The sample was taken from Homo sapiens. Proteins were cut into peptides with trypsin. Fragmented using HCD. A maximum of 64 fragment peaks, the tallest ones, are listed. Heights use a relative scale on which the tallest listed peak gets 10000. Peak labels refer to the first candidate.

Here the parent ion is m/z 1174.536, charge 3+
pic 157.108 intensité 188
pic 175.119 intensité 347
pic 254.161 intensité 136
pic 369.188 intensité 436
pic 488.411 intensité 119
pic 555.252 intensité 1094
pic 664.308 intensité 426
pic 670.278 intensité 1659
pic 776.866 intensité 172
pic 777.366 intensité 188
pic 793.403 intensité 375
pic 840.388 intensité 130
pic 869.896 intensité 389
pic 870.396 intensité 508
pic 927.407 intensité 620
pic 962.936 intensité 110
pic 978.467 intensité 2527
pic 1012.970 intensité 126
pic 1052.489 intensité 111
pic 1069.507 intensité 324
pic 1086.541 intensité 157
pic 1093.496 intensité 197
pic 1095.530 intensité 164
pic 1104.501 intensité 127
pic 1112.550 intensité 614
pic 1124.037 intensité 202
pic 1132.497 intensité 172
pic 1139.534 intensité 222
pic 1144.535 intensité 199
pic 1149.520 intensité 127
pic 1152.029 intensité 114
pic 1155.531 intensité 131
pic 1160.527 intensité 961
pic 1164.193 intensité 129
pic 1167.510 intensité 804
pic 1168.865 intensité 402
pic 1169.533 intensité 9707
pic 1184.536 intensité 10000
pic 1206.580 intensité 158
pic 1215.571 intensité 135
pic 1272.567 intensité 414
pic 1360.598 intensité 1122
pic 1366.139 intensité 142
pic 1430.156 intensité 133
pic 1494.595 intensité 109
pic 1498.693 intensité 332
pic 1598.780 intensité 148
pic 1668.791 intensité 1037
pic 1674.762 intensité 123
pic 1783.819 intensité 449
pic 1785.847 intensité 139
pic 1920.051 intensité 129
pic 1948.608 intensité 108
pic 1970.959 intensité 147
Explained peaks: {"175.119": "y1 +R", "664.308": "y5", "978.467": "y8 +GKE", "1093.496": "y9 +D", "1206.580": "y10 +L", "1498.693": "y12 +YE", "1668.791": "y14 +AV", "1783.819": "y15 +D", "1169.533": "y20^2+", "793.403": "b7", "1069.507": "b9 +FE", "1184.536": "b10 +D", "776.866": "b13^2+ +PRD", "869.896": "b15^2+ +AD", "927.407": "b16^2+ +D", "962.936": "b17^2+ +A", "1272.567": "b22^2+", "157.108": "y1-H2O", "1160.527": "y20-H2O^2+", "1052.489": "b9-NH3", "1167.510": "b10-NH3", "1149.520": "b20-H2O^2+", "1168.865": "p-NH3^3+", "254.161": "internal PR", "369.188": "internal DPR", "555.252": "internal PRDAD", "670.278": "internal PRDADD", "777.366": "b13^2+ 13C", "870.396": "b15^2+ 13C"}
Proposed peptide: RGFGFVEFEDPRDADDAVYELDGKELC[Carbamidomethyl]SER
How sure: 90%
Theoretical neutral mass: 3520.5841 Da
Backbone bonds with an ion: 13 of 29
From protein: Serine/arginine-rich splicing factor 5 (SRSF5, Q13243)
Location: 37-66
Organism: Homo sapiens